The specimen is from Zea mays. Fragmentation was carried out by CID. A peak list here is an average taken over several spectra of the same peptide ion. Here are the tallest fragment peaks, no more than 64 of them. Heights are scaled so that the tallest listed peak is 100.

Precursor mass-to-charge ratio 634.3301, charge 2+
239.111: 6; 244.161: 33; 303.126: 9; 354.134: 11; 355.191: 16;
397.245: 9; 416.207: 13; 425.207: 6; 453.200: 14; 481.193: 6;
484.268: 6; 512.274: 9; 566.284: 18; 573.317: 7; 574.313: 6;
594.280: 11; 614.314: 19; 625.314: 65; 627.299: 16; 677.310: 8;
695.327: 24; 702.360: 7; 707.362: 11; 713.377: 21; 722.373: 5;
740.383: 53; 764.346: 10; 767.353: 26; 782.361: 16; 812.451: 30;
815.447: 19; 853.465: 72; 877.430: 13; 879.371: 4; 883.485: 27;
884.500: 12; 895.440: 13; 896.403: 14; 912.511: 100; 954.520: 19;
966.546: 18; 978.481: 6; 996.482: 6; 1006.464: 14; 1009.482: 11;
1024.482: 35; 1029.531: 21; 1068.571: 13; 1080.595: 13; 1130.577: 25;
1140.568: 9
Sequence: HTDVLESLEPK, firm
Mods: none | Calculated monoisotopic mass: 1266.6456 Da | Share of listed intensity explained: 40% | Bonds covered: 9 of 10
Fragment matches: b2 = 239.111, y2 = 244.161, b3 = 354.134, y3-18 = 355.191, a4 = 425.207, b4 = 453.200, b5 = 566.284, y5 = 573.317, precursor-18^2+ = 625.314, b6-18 = 677.310, b6 = 695.327, y6 = 702.360, b7-18 = 764.346, b7 = 782.361, y7 = 815.447, b8-18 = 877.430, b8 = 895.440, a9 = 996.482, b9-18 = 1006.464, b9 = 1024.482, y9 = 1029.531, y10 = 1130.577